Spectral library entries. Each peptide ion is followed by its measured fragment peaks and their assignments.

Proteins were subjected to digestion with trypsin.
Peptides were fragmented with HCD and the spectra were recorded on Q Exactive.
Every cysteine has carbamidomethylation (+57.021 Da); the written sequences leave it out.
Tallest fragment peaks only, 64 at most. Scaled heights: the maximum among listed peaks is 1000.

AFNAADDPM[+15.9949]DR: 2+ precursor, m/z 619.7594
{86.097, 182};
{87.056, 327} "imm N";
{88.040, 60} "imm D";
{101.072, 62};
{110.072, 93};
{120.081, 559} "imm F";
{129.103, 347};
{130.086, 52};
{136.076, 261};
{141.066, 64};
{143.082, 52} "int AA";
{147.113, 97};
{158.093, 314} "y1-NH3";
{175.119, 386} "y1";
{186.087, 337} "int NA";
{187.108, 52};
{191.118, 922} "a2";
{204.134, 58};
{219.113, 518} "b2";
{226.119, 49};
{240.099, 59};
{245.129, 62};
{251.103, 74};
{257.125, 151} "int NAA";
{262.119, 156} "int FN";
{279.098, 118};
{290.146, 60} "y2";
{301.187, 93};
{311.134, 66};
{328.160, 67};
{333.156, 598} "b3";
{359.170, 156};
{361.150, 106};
{376.198, 94} "a4";
{387.166, 92} "b4-NH3";
{404.194, 238} "b4";
{430.208, 139};
{441.191, 50};
{470.237, 310} "y4-CH4SO";
{480.704, 53};
{481.205, 98};
{504.279, 49};
{534.235, 1000} "y4";
{585.265, 78} "y5-CH4SO";
{601.302, 55};
{602.267, 77};
{610.766, 74};
{611.258, 73};
{649.262, 333} "y5";
{657.376, 76};
{700.288, 134} "y6-CH4SO";
{763.381, 50};
{764.288, 634} "y6";
{771.328, 230} "y7-CH4SO";
{835.324, 764} "y7";
{842.360, 137} "y8-CH4SO";
{891.443, 88};
{906.363, 311} "y8";
{956.403, 155} "y9-CH4SO";
{960.403, 50};
{962.477, 114};
{1003.379, 85} "y9-NH3";
{1020.405, 262} "y9";
{1077.506, 58}
Confidence in the match: probable, 90%
Close rivals: AFNAADDP[+15.9949]MDR, outside chance, 10%